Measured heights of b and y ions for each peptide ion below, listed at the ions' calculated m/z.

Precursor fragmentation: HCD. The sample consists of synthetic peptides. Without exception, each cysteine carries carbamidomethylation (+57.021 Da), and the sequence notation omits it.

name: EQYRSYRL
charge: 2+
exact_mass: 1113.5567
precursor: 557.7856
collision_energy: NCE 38
132.102 / 23 <y1>
258.108 / 35 <b2>
288.203 / 14 <y2>
451.266 / 14 <y3>
492.238 / 100 <b7^2>
538.298 / 62 <y4>
664.305 / 12 <b5>
827.368 / 16 <b6>
//

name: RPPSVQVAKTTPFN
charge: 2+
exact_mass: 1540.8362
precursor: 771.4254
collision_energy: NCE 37
133.061 / 14 <y1>
254.161 / 3 <b2>
280.129 / 56 <y2>
377.182 / 100 <y3>
382.724 / 7 <b7^2>
438.246 / 5 <b4>
478.230 / 15 <y4>
532.814 / 13 <b10^2>
537.314 / 7 <b5>
583.338 / 11 <b11^2>
665.373 / 32 <b6>
705.399 / 4 <b13^2>
764.441 / 29 <b7>
835.478 / 73 <b8>
963.573 / 41 <b9>
1064.621 / 13 <b10>
1165.669 / 31 <b11>
//

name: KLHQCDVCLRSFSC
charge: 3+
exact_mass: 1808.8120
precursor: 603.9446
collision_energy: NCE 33
179.048 / 100 <y1>
242.186 / 4 <b2>
254.156 / 2 <b4^2>
266.081 / 28 <y2>
334.171 / 2 <b5^2>
379.245 / 13 <b3>
391.684 / 39 <b6^2>
441.219 / 5 <b7^2>
507.304 / 4 <b4>
521.234 / 4 <b8^2>
655.826 / 6 <b10^2>
656.282 / 14 <y5>
667.334 / 2 <b5>
699.342 / 7 <b11^2>
769.366 / 24 <y6>
772.877 / 10 <b12^2>
782.361 / 15 <b6>
784.824 / 1 <y12^2>
816.393 / 15 <b13^2>
881.430 / 6 <b7>
929.397 / 36 <y7>
1028.465 / 5 <y8>
1041.460 / 2 <b8>
1143.492 / 3 <y9>
1303.523 / 1 <y10>
//

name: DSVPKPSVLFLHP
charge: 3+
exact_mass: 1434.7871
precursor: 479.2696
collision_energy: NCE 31
116.071 / 21 <y1>
203.066 / 48 <b2>
253.130 / 41 <y2>
302.135 / 4 <b3>
313.687 / 7 <y5^2>
366.214 / 17 <y3>
455.263 / 31 <y8^2>
513.282 / 46 <y4>
519.311 / 16 <y9^2>
567.837 / 30 <y10^2>
617.371 / 8 <y11^2>
626.366 / 25 <y5>
711.367 / 9 <b7>
725.434 / 5 <y6>
810.436 / 10 <b8>
812.466 / 18 <y7>
909.519 / 100 <y8>
1037.614 / 4 <y9>
//

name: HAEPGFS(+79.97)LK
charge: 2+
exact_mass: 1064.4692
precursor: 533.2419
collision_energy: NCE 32
147.113 / 51 <y1>
209.103 / 100 <b2>
260.197 / 13 <y2>
338.146 / 49 <b3>
492.220 / 14 <b5>
639.289 / 10 <b6>
728.338 / 17 <y6>
928.418 / 5 <y8>
//

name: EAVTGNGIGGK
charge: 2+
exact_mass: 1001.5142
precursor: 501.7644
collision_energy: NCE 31
147.113 / 4 <y1>
201.087 / 40 <b2>
204.134 / 5 <y2>
261.156 / 33 <y3>
300.155 / 5 <b3>
352.190 / 11 <y8^2>
374.240 / 5 <y4>
401.203 / 1 <b4>
431.261 / 14 <y5>
545.304 / 13 <y6>
602.326 / 65 <y7>
703.373 / 100 <y8>
802.442 / 24 <y9>
873.479 / 2 <y10>
//

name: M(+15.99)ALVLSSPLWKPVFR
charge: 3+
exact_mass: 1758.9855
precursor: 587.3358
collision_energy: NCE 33
175.119 / 11 <y1>
219.080 / 66 <b2>
322.187 / 4 <y2>
323.705 / 3 <y5^2>
332.164 / 76 <b3>
416.745 / 5 <y6^2>
421.256 / 2 <y3>
431.232 / 10 <b4>
473.287 / 4 <y7^2>
518.309 / 100 <y4>
521.813 / 75 <y8^2>
544.316 / 2 <b5>
565.329 / 34 <y9^2>
608.846 / 41 <y10^2>
646.404 / 47 <y5>
665.388 / 52 <y11^2>
714.922 / 39 <y12^2>
771.464 / 10 <y13^2>
806.982 / 3 <y14^2>
832.483 / 51 <y6>
945.567 / 13 <y7>
1042.620 / 45 <y8>
1129.652 / 12 <y9>
1216.684 / 25 <y10>
1329.768 / 6 <y11>
1438.813 / 1 <b13>
//

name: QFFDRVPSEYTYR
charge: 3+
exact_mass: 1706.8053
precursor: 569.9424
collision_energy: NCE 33
175.119 / 17 <y1>
276.134 / 3 <b2>
301.650 / 2 <y4^2>
338.182 / 9 <y2>
366.172 / 6 <y5^2>
423.203 / 1 <b3>
439.230 / 21 <y3>
458.214 / 13 <y7^2>
585.799 / 28 <y9^2>
602.293 / 34 <y4>
635.299 / 3 <b10^2>
643.312 / 30 <y10^2>
694.331 / 2 <b5>
716.846 / 100 <y11^2>
731.336 / 15 <y5>
790.381 / 19 <y12^2>
793.399 / 1 <b6>
818.368 / 22 <y6>
915.421 / 27 <y7>
1014.489 / 3 <y8>
//